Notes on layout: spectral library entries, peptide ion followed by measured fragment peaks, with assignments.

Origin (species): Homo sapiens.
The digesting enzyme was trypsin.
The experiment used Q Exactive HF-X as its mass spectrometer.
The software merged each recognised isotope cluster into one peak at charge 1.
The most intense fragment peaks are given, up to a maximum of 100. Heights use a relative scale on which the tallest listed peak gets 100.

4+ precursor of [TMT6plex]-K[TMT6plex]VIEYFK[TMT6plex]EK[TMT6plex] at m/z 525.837
pic 102.055 / 3 (immonium E)
pic 110.071 / 14
pic 112.087 / 5
pic 113.109 / 3
pic 114.119 / 2
pic 115.087 / 4
pic 116.071 / 3
pic 120.081 / 13 (immonium F)
pic 136.076 / 13 (immonium Y)
pic 155.126 / 3
pic 156.123 / 3
pic 158.093 / 6
pic 158.136 / 3
pic 173.150 / 5
pic 175.119 / 29
pic 175.157 / 3
pic 176.160 / 3
pic 186.154 / 4
pic 188.160 / 5
pic 214.450 / 4
pic 228.135 / 3
pic 230.171 / 66 (cleaved tag)
pic 233.129 / 4
pic 239.151 / 4
pic 247.197 / 3
pic 248.181 / 8
pic 256.178 / 2
pic 257.162 / 4
pic 261.124 / 3
pic 273.213 / 4
pic 317.203 / 4
pic 320.243 / 7
pic 345.198 / 18
pic 350.252 / 6
pic 367.231 / 3
pic 376.277 / 21 (y1+)
pic 415.222 / 5
pic 429.302 / 3
pic 444.267 / 4
pic 501.315 / 4
pic 502.318 / 7
pic 505.320 / 11 (y2+)
pic 523.345 / 3
pic 559.435 / 16 (a1+)
pic 583.341 / 3
pic 584.345 / 7
pic 587.430 / 15 (b1+)
pic 600.386 / 4
pic 601.371 / 5
pic 601.387 / 6
pic 638.327 / 3
pic 658.503 / 17 (a2+)
pic 662.420 / 3
pic 681.397 / 3
pic 686.498 / 15 (b2+)
pic 705.450 / 2
pic 714.471 / 4
pic 771.587 / 7 (a3+)
pic 799.582 / 10 (b3+)
pic 833.492 / 3
pic 845.465 / 3
pic 849.553 / 6
pic 852.519 / 3
pic 862.577 / 3 (y3+)
pic 886.575 / 4
pic 896.054 / 8
pic 900.631 / 5 (a4+)
pic 928.625 / 18 (b4+)
pic 947.578 / 3
pic 959.631 / 6
pic 974.590 / 3
pic 975.591 / 11
pic 1017.590 / 3
pic 1091.690 / 8 (b5+)
pic 1131.664 / 12
pic 1144.627 / 3
pic 1173.707 / 24
pic 1202.700 / 27
pic 1218.707 / 4
pic 1230.761 / 38
pic 1259.771 / 8
pic 1274.780 / 6
pic 1301.762 / 13 (y6+)
pic 1346.803 / 2
pic 1359.787 / 3
pic 1415.837 / 6
pic 1418.832 / 32
pic 1439.892 / 3
pic 1513.908 / 5 (y8+)
pic 1715.044 / 8
pic 1744.075 / 4
pic 1756.057 / 3
pic 1768.051 / 4
pic 1786.077 / 30
pic 1792.095 / 17
pic 1871.167 / 11
pic 1927.186 / 8
pic 1943.203 / 43
pic 1945.210 / 92
pic 2101.324 / 100
P(correct): 99%

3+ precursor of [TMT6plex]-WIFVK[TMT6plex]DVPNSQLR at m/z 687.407
pic 101.071 / 5 (immonium Q)
pic 110.071 / 10
pic 112.087 / 3 (immonium R-NH3)
pic 115.087 / 3
pic 116.071 / 3
pic 120.081 / 11 (immonium F)
pic 136.076 / 7
pic 155.126 / 3
pic 156.113 / 2
pic 156.123 / 3
pic 158.093 / 9 (y1-NH3+)
pic 158.136 / 2
pic 159.092 / 7 (immonium W)
pic 173.150 / 8
pic 175.119 / 35 (y1+)
pic 175.157 / 4
pic 176.160 / 5
pic 186.153 / 7
pic 188.160 / 6
pic 195.113 / 2
pic 212.103 / 7 (internal PN)
pic 216.098 / 3 (internal SQ)
pic 229.167 / 2
pic 230.171 / 100 (cleaved tag)
pic 248.181 / 3
pic 261.135 / 3
pic 262.131 / 4
pic 266.693 / 2
pic 271.176 / 7 (y2-NH3+)
pic 281.125 / 2 (internal PNS-H2O)
pic 288.204 / 5 (y2+)
pic 299.136 / 7 (internal PNS)
pic 300.169 / 2 (y5-H2O++)
pic 316.162 / 3
pic 330.271 / 2
pic 376.276 / 6
pic 388.255 / 14 (a1+)
pic 416.250 / 36 (b1+)
pic 427.194 / 5 (internal PNSQ)
pic 473.293 / 5 (internal K[TMT6plex]D)
pic 501.341 / 4 (a2+)
pic 503.294 / 4 (y4+)
pic 529.334 / 22 (b2+)
pic 540.279 / 2 (internal PNSQL)
pic 572.362 / 5 (internal VK[TMT6plex]D)
pic 600.311 / 3 (y5-NH3+)
pic 617.338 / 2 (y5+)
pic 676.404 / 17 (b3+)
pic 697.364 / 7 (y6-NH3+)
pic 714.391 / 34 (y6+)
pic 719.432 / 7 (internal FVK[TMT6plex]D)
pic 775.472 / 8 (b4+)
pic 796.433 / 3 (y7-NH3+)
pic 813.460 / 58 (y7+)
pic 831.468 / 2
pic 832.516 / 7
pic 928.486 / 4 (y8+)
pic 929.490 / 5
pic 944.044 / 3
pic 1018.592 / 2
pic 1090.673 / 3
pic 1093.643 / 24
pic 1104.736 / 2 (a5+)
pic 1128.625 / 2
pic 1132.730 / 7 (b5+)
pic 1149.759 / 2
pic 1175.776 / 2
pic 1190.705 / 6
pic 1227.688 / 2
pic 1227.756 / 3
pic 1247.758 / 94 (b6+)
pic 1285.743 / 12 (y9+)
pic 1319.834 / 6
pic 1338.828 / 2
pic 1346.827 / 35 (b7+)
pic 1374.757 / 5
pic 1377.763 / 4
pic 1384.813 / 2 (y10+)
pic 1385.818 / 8
pic 1487.835 / 3
pic 1489.843 / 6
pic 1531.883 / 26 (y11+)
pic 1557.924 / 10 (b9+)
pic 1617.960 / 2
pic 1644.965 / 22 (b10+)
pic 1676.927 / 2
pic 1728.933 / 2
pic 1733.948 / 3
pic 1746.023 / 2
pic 1746.956 / 15
pic 1750.987 / 4
pic 1751.975 / 8
pic 1774.017 / 4
pic 1832.050 / 9
pic 1888.078 / 6
pic 1903.085 / 25
pic 1905.091 / 52
pic 1997.251 / 2
pic 2043.188 / 5
pic 2061.213 / 94
P(correct): 99%

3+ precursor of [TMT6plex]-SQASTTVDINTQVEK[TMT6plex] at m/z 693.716
pic 101.071 / 5 (immonium Q)
pic 102.055 / 7 (immonium E)
pic 105.543 / 4
pic 109.100 / 4
pic 110.072 / 13
pic 120.081 / 5
pic 122.266 / 5
pic 122.318 / 5
pic 133.086 / 6
pic 136.076 / 11
pic 138.164 / 4
pic 152.876 / 5
pic 168.736 / 4
pic 173.150 / 7
pic 175.120 / 16
pic 175.157 / 6
pic 182.647 / 5
pic 205.804 / 4
pic 214.430 / 100
pic 214.439 / 4
pic 216.188 / 4
pic 230.171 / 87 (cleaved tag)
pic 246.157 / 19
pic 248.182 / 5
pic 317.969 / 8
pic 322.284 / 4
pic 358.229 / 7
pic 376.277 / 38 (y1+)
pic 385.708 / 8
pic 409.986 / 5
pic 445.262 / 7 (b2+)
pic 465.315 / 5
pic 493.258 / 5
pic 505.320 / 28 (y2+)
pic 516.300 / 7 (b3+)
pic 537.842 / 5
pic 579.848 / 8
pic 603.333 / 16 (b4+)
pic 604.387 / 14 (y3+)
pic 660.745 / 5
pic 678.801 / 6
pic 685.921 / 6
pic 732.451 / 9 (y4+)
pic 749.127 / 5
pic 750.111 / 5
pic 766.864 / 5
pic 805.429 / 10 (b6+)
pic 825.947 / 5
pic 843.774 / 8
pic 899.852 / 5
pic 948.552 / 7
pic 970.305 / 5
pic 980.055 / 6
pic 1019.523 / 26 (b8+)
pic 1718.129 / 5
pic 2016.093 / 20
P(correct): 99%

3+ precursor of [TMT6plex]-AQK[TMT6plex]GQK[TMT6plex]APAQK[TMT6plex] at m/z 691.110
pic 155.126 / 1
pic 156.123 / 2
pic 158.136 / 1
pic 173.150 / 1
pic 176.160 / 1
pic 188.160 / 1
pic 230.171 / 18 (cleaved tag)
pic 301.208 / 2 (b1+)
pic 376.276 / 4 (y1+)
pic 429.267 / 1 (b2+)
pic 504.335 / 2 (y2+)
pic 575.373 / 1 (y3+)
pic 672.426 / 11 (y4+)
pic 743.463 / 3 (y5+)
pic 824.219 / 1
pic 1170.737 / 1
pic 1214.800 / 1
pic 1242.775 / 2
pic 1244.784 / 1
pic 1285.799 / 2 (y8+)
pic 1300.870 / 3 (a6+)
pic 1328.864 / 9 (b6+)
pic 1371.910 / 4 (a7+)
pic 1399.902 / 8 (b7+)
pic 1567.991 / 1 (b9+)
pic 1643.061 / 1 (y9+)
pic 1696.052 / 2 (b10+)
pic 1714.063 / 2
pic 1757.064 / 7
pic 1761.085 / 2
pic 1762.081 / 3
pic 1771.123 / 1 (y10+)
pic 1842.156 / 6
pic 1896.171 / 2
pic 1898.171 / 4
pic 1914.195 / 47
pic 1917.203 / 22
pic 2054.295 / 4
pic 2071.321 / 100 (precursor+)
P(correct): 99%